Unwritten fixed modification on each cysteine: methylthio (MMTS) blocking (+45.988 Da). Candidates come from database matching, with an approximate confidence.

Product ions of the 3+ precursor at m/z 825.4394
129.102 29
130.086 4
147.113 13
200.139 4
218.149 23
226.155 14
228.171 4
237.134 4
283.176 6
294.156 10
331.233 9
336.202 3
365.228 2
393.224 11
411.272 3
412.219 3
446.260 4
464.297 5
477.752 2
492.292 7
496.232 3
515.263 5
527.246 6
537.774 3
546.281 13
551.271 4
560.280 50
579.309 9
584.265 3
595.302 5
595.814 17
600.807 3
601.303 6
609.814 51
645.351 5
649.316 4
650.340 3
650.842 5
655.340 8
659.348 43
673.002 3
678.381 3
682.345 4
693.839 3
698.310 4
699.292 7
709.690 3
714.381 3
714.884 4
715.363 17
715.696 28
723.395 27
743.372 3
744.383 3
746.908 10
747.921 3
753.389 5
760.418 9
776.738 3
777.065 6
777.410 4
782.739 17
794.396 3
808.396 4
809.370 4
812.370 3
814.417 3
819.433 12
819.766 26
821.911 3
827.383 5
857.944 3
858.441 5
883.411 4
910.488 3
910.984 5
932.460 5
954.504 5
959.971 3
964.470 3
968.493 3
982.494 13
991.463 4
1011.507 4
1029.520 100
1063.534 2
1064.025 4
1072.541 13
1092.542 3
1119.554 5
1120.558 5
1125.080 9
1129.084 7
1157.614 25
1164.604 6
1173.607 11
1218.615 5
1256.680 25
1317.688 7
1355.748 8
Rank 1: KPGKEDGNGVHVVKPGDTVNDIAK
Reliability: secure
Mods: none; Calculated mass: 2473.2925 Da; Precursor error: +1.6 ppm; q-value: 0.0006; Observed mass: 2473.296 Da
Fragment assignments: 1029.520 [y10], 609.814 [b12(2+)], 560.280 [b11(2+)], 659.348 [b13(2+)], 129.102 [y1-18], 723.395 [b14(2+)], 819.766 [prec-17(3+)], 1256.680 [y12], 1157.614 [y11], 218.149 [y2], 782.739 [y23(3+)], 226.155 [b2], 1072.541 [b21(2+)], 982.494 [b10], 147.113 [y1], 819.433 [prec-18(3+)], 1173.607 [y23(2+)], 393.224 [GVHV internal], 294.156 [GVH internal], 746.908 [y14(2+)], 579.309 [y11(2+)], 1125.080 [y22(2+)], 760.418 [y7], 331.233 [y3], 655.340 [b6], 1355.748 [y13], 1129.084 [b22(2+)], 1317.688 [b13], 527.246 [PGKED internal], 283.176 [b3], 601.303 [b12-17(2+)], 1164.604 [b23(2+)], 910.984 [y18(2+) 13C], 1218.615 [b12], 515.263 [y10(2+)], 464.297 [HVVK internal], 1120.558 [b22-17(2+)], 932.460 [y9], 954.504 [a10], 858.441 [b17(2+) 13C], 1119.554 [b11], 1011.507 [y10-18], 551.271 [b11-18(2+)], 228.171 [VK internal], 809.370 [b8-17], 130.086 [y1-17], 237.134 [VH internal], 446.260 [y4], 808.396 [b8-18], 1064.025 [b21-17(2+)], 200.139 [y2-18], 714.884 [b14-17(2+)], 336.202 [VHV internal], 650.340 [b13-18(2+)], 910.488 [y18(2+)], 411.272 [b4], 857.944 [b17(2+)], 600.807 [b12-18(2+)], 678.381 [y13(2+)], 412.219 [PGKE internal], 584.265 [PGKEDG internal], 1063.534 [b21-18(2+)]

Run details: The sample was digested using trypsin. The experiment used HCD for fragmentation.